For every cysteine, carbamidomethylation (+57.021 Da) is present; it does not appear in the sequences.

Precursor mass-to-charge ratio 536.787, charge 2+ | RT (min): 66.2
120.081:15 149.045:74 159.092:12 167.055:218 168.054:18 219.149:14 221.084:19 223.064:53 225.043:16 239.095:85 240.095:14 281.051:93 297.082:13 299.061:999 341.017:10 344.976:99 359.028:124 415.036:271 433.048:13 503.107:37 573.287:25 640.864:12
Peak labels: 573.287 is y5; 159.092 is imm. W
Candidate: WTLVPAEEK
Confidence in the match: tentative

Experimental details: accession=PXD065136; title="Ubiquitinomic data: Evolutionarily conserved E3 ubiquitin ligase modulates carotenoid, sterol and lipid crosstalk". The sample under study is from Phaffia rhodozyma. Sample details: strain: CBS 6938; genotype: wild type; material: cells; time: 12 h culture; extract: K-ε-GG ubiquitin remnant peptide enrichment. Proteins were cut into peptides with trypsin. How were the spectra acquired? On Q Exactive HF-X, using HCD.